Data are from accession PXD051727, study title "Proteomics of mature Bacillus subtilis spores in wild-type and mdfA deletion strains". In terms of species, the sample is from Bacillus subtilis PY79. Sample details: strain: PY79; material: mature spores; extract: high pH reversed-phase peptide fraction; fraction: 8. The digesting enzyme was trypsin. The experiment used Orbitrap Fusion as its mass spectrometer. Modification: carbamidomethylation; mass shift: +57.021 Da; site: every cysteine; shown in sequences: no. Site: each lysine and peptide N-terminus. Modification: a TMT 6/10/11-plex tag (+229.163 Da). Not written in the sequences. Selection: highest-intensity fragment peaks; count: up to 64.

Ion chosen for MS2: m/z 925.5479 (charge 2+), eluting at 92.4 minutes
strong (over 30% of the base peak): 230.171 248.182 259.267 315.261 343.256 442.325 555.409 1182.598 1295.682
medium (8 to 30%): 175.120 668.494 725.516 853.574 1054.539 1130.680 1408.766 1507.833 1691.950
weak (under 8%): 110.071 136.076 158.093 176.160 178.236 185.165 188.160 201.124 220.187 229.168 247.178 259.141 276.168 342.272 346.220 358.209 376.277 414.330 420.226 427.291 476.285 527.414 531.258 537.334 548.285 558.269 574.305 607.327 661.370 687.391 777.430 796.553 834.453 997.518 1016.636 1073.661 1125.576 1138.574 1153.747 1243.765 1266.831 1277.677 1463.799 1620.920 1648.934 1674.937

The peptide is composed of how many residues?
Length: 16 residues.

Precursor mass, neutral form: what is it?
1849.081 Da. Working: subtract the proton mass 1.00728 from the m/z, then multiply by 2.

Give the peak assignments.
136.076	immonium Y
158.093	y1-NH3+
175.120	y1+
201.124	int TV
230.171	whole tag
259.141	y2-NH3+
276.168	y2+
315.261	a1+
343.256	b1+
358.209	y3-NH3+
414.330	a2+
442.325	b2+
476.285	y4+
527.414	a3+
555.409	b3+
607.327	y5+
668.494	b4+
725.516	b5+
777.430	y7+
796.553	b6+
834.453	y8+
853.574	b7+
997.518	y9+
1016.636	b8+
1054.539	y10+
1073.661	b9+
1125.576	y11+
1130.680	b10+
1182.598	y12+
1243.765	b11+
1277.677	y13-H2O+
1295.682	y13+
1408.766	y14+
1507.833	y15+

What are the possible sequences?
IVILGAGYGGLMTVTR
Match probability: 90%
Next best: nothing close

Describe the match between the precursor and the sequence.
Calculated m/z: 925.5422; error: +6.2 ppm.

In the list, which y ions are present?
y1, y2, y4, y5, y7, y8, y9, y10, y11, y12, y13, y14 and y15.

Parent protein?
NADH dehydrogenase-like protein YumB (yumB, O05267), residues 8 to 23.